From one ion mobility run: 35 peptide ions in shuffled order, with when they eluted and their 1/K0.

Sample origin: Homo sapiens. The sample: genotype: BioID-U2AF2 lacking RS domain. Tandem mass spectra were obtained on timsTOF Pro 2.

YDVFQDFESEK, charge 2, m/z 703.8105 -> 1/K0 0.985, RT 71.2 min
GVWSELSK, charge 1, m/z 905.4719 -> 1/K0 1.203, RT 55.8 min
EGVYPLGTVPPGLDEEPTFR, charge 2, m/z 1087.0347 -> 1/K0 1.220, RT 85.6 min
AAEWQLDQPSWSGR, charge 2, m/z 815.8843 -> 1/K0 1.079, RT 66.7 min
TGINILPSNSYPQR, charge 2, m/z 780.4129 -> 1/K0 1.039, RT 63.6 min
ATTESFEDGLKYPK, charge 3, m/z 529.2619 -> 1/K0 0.861, RT 53.2 min
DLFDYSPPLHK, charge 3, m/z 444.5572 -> 1/K0 0.776, RT 67.5 min
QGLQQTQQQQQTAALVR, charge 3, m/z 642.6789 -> 1/K0 0.923, RT 45.8 min
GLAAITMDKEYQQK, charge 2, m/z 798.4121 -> 1/K0 1.136, RT 49.5 min
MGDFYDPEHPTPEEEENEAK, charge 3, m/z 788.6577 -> 1/K0 0.925, RT 54.9 min
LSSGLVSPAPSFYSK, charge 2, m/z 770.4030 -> 1/K0 1.034, RT 65.8 min
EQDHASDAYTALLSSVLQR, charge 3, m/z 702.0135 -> 1/K0 0.963, RT 87.9 min
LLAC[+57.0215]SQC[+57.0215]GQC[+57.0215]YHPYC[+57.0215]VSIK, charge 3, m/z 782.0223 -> 1/K0 1.041, RT 57.1 min
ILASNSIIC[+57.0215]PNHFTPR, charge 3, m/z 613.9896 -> 1/K0 0.918, RT 61.9 min
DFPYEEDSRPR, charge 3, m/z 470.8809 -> 1/K0 0.806, RT 43.4 min
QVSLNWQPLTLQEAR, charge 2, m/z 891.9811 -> 1/K0 1.112, RT 81.0 min
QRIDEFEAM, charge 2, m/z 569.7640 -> 1/K0 0.892, RT 57.8 min
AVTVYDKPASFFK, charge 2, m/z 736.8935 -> 1/K0 1.061, RT 60.4 min
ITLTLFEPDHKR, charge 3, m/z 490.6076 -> 1/K0 0.790, RT 59.6 min
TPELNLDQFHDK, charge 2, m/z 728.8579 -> 1/K0 1.042, RT 57.4 min
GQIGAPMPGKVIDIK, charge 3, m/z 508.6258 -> 1/K0 0.868, RT 60.7 min
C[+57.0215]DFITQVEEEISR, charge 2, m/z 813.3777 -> 1/K0 1.045, RT 90.8 min
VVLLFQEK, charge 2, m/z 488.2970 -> 1/K0 0.857, RT 64.1 min
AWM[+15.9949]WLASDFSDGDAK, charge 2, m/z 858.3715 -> 1/K0 1.112, RT 81.5 min
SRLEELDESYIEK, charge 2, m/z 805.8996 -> 1/K0 1.076, RT 55.8 min
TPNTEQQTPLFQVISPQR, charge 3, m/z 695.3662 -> 1/K0 0.954, RT 75.9 min
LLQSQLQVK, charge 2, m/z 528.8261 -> 1/K0 0.904, RT 47.7 min
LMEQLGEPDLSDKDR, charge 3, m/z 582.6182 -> 1/K0 0.865, RT 56.4 min
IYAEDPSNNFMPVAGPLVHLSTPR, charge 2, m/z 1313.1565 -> 1/K0 1.303, RT 84.8 min
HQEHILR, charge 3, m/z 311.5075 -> 1/K0 0.699, RT 49.5 min
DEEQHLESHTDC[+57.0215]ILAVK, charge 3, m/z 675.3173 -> 1/K0 0.958, RT 53.5 min
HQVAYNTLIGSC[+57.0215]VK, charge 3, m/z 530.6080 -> 1/K0 0.875, RT 52.1 min
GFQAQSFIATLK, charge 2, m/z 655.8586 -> 1/K0 0.982, RT 75.5 min
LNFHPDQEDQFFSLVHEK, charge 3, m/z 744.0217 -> 1/K0 0.998, RT 75.0 min
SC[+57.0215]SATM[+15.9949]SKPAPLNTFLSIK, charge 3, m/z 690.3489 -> 1/K0 0.891, RT 68.7 min